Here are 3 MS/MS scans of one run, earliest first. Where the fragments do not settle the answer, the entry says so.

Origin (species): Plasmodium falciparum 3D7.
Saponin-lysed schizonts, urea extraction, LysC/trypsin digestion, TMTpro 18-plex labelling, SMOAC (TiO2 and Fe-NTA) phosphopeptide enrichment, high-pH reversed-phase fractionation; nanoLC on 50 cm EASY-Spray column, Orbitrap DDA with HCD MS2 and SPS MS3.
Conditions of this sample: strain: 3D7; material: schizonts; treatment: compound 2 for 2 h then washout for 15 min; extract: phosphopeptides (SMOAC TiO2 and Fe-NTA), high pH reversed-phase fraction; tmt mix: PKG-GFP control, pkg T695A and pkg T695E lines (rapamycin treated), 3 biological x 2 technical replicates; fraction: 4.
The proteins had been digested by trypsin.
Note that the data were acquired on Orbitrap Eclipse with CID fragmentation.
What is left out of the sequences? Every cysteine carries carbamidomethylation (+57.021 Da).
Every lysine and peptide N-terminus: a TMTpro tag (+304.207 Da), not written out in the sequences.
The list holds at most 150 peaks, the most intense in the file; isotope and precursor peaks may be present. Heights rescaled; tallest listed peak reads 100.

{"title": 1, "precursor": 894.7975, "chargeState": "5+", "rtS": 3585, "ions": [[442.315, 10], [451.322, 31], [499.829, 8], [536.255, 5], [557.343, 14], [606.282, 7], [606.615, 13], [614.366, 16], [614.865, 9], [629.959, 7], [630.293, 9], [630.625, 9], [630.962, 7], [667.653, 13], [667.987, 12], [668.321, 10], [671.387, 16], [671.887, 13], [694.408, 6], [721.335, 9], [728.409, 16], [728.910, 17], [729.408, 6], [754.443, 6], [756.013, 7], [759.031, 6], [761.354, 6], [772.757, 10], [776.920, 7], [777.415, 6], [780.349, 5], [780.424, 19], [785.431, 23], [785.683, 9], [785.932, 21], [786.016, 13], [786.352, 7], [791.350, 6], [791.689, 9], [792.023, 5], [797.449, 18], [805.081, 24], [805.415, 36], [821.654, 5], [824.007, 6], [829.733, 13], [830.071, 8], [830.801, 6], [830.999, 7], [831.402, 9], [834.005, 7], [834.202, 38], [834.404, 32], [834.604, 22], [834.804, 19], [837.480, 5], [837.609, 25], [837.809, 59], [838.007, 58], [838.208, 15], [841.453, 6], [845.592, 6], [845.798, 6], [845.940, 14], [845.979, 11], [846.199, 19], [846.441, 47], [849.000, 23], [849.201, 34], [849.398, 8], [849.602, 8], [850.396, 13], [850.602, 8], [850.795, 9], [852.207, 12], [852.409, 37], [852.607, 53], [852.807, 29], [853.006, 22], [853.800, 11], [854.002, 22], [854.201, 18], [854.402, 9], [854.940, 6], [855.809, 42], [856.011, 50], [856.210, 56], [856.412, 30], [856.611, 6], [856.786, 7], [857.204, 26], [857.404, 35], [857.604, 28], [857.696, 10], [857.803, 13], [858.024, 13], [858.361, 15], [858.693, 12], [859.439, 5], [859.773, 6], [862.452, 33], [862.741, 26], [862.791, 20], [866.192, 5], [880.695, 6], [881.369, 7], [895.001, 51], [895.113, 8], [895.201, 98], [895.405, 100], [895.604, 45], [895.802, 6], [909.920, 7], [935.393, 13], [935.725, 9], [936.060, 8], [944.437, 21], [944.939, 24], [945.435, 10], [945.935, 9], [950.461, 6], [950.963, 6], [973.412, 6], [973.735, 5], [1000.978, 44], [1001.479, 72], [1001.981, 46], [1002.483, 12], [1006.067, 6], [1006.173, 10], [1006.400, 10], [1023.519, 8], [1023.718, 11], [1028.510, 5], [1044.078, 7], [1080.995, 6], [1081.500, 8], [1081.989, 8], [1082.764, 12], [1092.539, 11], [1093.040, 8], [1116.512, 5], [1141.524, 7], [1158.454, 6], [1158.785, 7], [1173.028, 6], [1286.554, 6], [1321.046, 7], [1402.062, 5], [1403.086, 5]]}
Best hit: HIGDDDNVCRTNDAICS[Phospho]NES[Phospho]YNNNNDDKK, tentative; HIGDDDNVCRTNDAICS[Phospho]NESY[Phospho]NNNNDDKK, doubtful; HIGDDDNVCRTNDAICSNES[Phospho]Y[Phospho]NNNNDDKK, doubtful
What each peak is for the first candidate: 442.315 = y2++, 451.322 = y1, 499.829 = y3++, 536.255 = b7++, 557.343 = y4++, 606.282 = b13+++, 606.615 = b13+++ 13C, 614.366 = y5++, 614.865 = y5++ 13C, 629.959 = b14+++, 630.293 = b14+++ 13C, 630.625 = b14+++ 13C2, 630.962 = b14+++ 13C3, 667.653 = b15+++, 667.987 = b15+++ 13C, 668.321 = b15+++ 13C2, 671.387 = y6++, 671.887 = y6++ 13C, 728.409 = y7++, 728.910 = y7++ 13C, 729.408 = y7++ 13C2, 776.920 = y8-NH3++, 777.415 = y8-NH3++ 13C, 785.431 = y8++, 785.932 = y8++ 13C, 944.437 = b14++, 944.939 = b14++ 13C, 945.435 = b14++ 13C2, 945.935 = b14++ 13C3, 950.461 = y10++, 950.963 = y10++ 13C, 1000.978 = b15++, 1001.479 = b15++ 13C, 1001.981 = b15++ 13C2, 1002.483 = b15++ 13C3, 1080.995 = b16++, 1081.500 = b16++ 13C

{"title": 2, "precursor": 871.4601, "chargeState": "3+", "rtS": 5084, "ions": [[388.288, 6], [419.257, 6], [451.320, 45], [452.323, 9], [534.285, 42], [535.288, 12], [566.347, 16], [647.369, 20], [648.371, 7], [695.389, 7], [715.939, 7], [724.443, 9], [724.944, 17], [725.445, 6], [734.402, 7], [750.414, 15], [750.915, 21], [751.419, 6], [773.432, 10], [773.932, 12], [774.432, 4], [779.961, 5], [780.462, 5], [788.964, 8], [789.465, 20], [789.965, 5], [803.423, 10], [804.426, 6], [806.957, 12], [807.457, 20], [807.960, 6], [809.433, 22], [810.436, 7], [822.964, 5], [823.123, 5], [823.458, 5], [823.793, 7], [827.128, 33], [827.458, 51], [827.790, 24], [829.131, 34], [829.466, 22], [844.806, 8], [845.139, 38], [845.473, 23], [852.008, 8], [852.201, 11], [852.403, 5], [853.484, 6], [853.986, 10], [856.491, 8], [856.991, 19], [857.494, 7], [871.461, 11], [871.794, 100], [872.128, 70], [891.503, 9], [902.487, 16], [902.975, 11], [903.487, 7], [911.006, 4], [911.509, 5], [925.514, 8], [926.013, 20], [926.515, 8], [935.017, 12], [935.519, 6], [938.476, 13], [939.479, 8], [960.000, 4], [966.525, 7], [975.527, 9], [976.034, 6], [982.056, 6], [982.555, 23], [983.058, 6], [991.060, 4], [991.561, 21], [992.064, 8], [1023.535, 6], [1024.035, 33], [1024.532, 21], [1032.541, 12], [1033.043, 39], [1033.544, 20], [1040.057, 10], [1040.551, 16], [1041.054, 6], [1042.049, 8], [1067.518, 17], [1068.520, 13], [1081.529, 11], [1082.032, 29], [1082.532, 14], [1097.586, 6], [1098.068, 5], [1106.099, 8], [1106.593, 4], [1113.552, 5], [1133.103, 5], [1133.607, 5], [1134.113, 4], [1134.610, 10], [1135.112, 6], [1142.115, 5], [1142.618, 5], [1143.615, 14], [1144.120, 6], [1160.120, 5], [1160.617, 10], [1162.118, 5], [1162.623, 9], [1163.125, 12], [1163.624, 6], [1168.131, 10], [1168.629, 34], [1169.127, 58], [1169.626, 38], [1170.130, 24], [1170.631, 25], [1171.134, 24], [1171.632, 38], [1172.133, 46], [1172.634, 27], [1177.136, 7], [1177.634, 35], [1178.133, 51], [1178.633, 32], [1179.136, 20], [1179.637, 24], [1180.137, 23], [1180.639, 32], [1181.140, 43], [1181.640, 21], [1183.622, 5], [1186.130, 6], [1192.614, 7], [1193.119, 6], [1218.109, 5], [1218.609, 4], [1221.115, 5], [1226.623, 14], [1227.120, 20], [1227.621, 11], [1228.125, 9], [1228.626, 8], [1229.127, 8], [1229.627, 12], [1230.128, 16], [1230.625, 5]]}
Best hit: NDISS[Phospho]VLKEENEDK, confident
Residues the ladder does not order: none
What each peak is: 419.257 = b1, 451.320 = y1, 452.323 = y1 13C, 534.285 = b2, 535.288 = b2 13C, 566.347 = y2, 647.369 = b3, 648.371 = b3 13C, 695.389 = y3, 724.443 = b8-H3PO4++, 734.402 = b4, 750.414 = y7++, 750.915 = y7++ 13C, 751.419 = y7++ 13C2, 773.432 = b8++, 773.932 = b8++ 13C, 774.432 = b8++ 13C2, 788.964 = b9-H3PO4++, 803.423 = b5-H3PO4, 804.426 = b5-H3PO4 13C, 806.957 = y8++, 807.457 = y8++ 13C, 807.960 = y8++ 13C2, 809.433 = y4, 810.436 = y4 13C, 853.484 = b10-H3PO4++, 853.986 = b10-H3PO4++ 13C, 856.491 = y9++, 871.461 = p+++, 938.476 = y5, 939.479 = y5 13C, 991.060 = y12-H3PO4++, 1032.541 = b13-H3PO4++, 1040.057 = y12++, 1040.551 = y12++ 13C, 1041.054 = y12++ 13C2, 1067.518 = y6, 1068.520 = y6 13C, 1081.529 = b13++, 1113.552 = b7

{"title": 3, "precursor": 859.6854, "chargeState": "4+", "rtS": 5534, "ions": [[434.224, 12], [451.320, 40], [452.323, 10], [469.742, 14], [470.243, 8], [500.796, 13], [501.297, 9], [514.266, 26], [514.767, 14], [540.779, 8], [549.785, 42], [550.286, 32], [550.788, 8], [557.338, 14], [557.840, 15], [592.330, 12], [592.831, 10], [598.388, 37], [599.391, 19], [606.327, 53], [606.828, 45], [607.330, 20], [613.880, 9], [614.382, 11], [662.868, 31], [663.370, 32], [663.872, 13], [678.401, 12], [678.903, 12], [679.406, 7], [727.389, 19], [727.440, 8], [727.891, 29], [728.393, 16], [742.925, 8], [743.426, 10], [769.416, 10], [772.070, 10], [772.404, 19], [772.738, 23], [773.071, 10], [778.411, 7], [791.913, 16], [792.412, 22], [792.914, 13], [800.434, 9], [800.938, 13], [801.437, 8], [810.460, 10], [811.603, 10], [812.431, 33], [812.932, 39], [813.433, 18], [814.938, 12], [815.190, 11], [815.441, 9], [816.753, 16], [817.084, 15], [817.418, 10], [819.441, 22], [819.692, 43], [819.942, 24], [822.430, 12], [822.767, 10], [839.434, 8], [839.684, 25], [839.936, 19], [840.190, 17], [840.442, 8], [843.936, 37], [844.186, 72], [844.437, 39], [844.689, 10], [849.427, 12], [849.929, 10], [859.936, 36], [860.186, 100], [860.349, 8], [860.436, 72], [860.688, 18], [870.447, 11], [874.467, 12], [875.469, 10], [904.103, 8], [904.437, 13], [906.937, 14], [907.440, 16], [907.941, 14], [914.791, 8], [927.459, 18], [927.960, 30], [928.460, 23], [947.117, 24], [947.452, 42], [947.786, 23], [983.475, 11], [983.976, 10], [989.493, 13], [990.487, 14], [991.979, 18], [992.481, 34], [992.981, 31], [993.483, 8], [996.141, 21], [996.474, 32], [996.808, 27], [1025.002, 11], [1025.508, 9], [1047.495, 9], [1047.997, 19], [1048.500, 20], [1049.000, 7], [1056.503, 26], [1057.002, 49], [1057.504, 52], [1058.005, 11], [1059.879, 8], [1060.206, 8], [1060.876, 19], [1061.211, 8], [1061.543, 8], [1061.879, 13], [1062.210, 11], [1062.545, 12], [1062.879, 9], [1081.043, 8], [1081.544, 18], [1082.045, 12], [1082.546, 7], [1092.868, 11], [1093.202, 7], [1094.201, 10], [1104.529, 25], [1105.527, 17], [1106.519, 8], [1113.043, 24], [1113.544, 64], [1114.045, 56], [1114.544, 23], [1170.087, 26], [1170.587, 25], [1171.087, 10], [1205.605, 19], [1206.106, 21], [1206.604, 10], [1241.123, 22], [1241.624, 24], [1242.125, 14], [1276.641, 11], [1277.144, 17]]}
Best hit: VRSAS[Phospho]AAAILEEDDSKDDM[Oxidation]EFK, fairly confident; VRS[Phospho]ASAAAILEEDDSKDDM[Oxidation]EFK, doubtful
Residues the ladder does not order: V1-A7, S15-K16, M19-E20
What each peak is for the first candidate: 434.224 = b5-H2O++, 451.320 = y1, 452.323 = y1 13C, 469.742 = b6-H2O++, 470.243 = b6-H2O++ 13C, 500.796 = b8-H3PO4++, 501.297 = b8-H3PO4++ 13C, 514.266 = b7++, 514.767 = b7++ 13C, 540.779 = b8-H2O++, 549.785 = b8++, 550.286 = b8++ 13C, 550.788 = b8++ 13C2, 557.338 = b9-H3PO4++, 557.840 = b9-H3PO4++ 13C, 598.388 = y2, 599.391 = y2 13C, 606.327 = b9++, 606.828 = b9++ 13C, 607.330 = b9++ 13C2, 613.880 = b10-H3PO4++, 614.382 = b10-H3PO4++ 13C, 662.868 = b10++, 663.370 = b10++ 13C, 663.872 = b10++ 13C2, 678.401 = b11-H3PO4++, 678.903 = b11-H3PO4++ 13C, 679.406 = b11-H3PO4++ 13C2, 727.389 = b11++, 727.891 = b11++ 13C, 728.393 = b11++ 13C2, 742.925 = b12-H3PO4++, 743.426 = b12-H3PO4++ 13C, 791.913 = b12++, 792.412 = b12++ 13C, 792.914 = b12++ 13C2, 800.434 = b13-H3PO4++, 800.938 = b13-H3PO4++ 13C, 801.437 = b13-H3PO4++ 13C2, 812.431 = y8++, 812.932 = y8++ 13C, 813.433 = y8++ 13C2, 849.427 = b13++, 849.929 = b13++ 13C, 874.467 = y4, 875.469 = y4 13C, 906.937 = b14++, 907.440 = b14++ 13C, 907.941 = b14++ 13C2, 927.459 = y10++, 927.960 = y10++ 13C, 928.460 = y10++ 13C2, 983.475 = y11-NH3++, 983.976 = y11-NH3++ 13C, 989.493 = y5, 991.979 = y11++, 992.481 = y11++ 13C, 992.981 = y11++ 13C2, 993.483 = y11++ 13C3, 1047.495 = y12-H2O++, 1047.997 = y12-H2O++ 13C, 1048.500 = y12-H2O++ 13C2, 1049.000 = y12-H2O++ 13C3, 1056.503 = y12++, 1057.002 = y12++ 13C, 1057.504 = y12++ 13C2, 1058.005 = y12++ 13C3, 1081.043 = y13-CH4SO++, 1081.544 = b8-NH3, 1082.546 = b8-NH3 13C, 1104.529 = y6, 1105.527 = y6 13C, 1113.043 = y13++